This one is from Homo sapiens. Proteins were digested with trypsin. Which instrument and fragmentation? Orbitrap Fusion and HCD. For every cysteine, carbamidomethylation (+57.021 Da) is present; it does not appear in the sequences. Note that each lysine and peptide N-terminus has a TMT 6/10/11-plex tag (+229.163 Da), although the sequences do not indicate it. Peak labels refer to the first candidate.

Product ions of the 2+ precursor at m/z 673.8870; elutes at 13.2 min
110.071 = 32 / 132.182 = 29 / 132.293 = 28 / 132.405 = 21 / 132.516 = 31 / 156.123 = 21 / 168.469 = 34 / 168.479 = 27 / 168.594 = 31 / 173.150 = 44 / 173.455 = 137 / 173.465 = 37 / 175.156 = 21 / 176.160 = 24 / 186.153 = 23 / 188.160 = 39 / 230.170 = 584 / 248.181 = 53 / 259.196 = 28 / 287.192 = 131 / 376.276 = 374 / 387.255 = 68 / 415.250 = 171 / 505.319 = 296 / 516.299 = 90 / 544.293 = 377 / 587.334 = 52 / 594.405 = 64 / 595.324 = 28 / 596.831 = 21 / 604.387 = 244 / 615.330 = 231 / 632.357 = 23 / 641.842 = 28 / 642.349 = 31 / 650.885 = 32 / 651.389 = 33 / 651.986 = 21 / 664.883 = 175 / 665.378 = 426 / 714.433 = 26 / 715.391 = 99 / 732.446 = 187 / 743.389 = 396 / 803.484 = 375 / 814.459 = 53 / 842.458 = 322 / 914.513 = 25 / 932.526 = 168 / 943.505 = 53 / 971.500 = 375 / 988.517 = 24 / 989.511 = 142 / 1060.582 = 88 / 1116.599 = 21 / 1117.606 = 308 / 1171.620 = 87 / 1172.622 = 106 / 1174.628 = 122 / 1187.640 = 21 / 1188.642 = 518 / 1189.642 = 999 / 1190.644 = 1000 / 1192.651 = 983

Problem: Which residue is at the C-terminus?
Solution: K (lysine).

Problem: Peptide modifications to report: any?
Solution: Negative.

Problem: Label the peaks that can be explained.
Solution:
376.276 y1 +K
505.319 y2 +E
604.387 y3 +V
732.446 y4 +Q
803.484 y5 +A
932.526 y6 +E
1060.582 y7 +Q
287.192 b1 +G
415.250 b2 +Q
544.293 b3 +E
615.330 b4 +A
743.389 b5 +Q
842.458 b6 +V
971.500 b7 +E
714.433 y4-H2O
914.513 y6-H2O
259.196 a1
387.255 a2
516.299 a3
587.334 a4
715.391 a5
814.459 a6
943.505 a7
664.883 p-H2O++
665.378 p-NH3++
230.170 intact tag

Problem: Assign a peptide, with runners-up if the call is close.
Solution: GQEAQVEK
Chance of being right: 0.99
Also possible: nothing close

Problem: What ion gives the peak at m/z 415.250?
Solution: For m/z 415.250, the assignment is b2: the first 2 residues (GQ), charge 1+.

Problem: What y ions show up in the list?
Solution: y1, y2, y3, y4, y5, y6 and y7.

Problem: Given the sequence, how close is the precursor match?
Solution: The calculated m/z equals 673.8876; accordingly, the error equals -0.9 ppm.

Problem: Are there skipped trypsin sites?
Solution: None.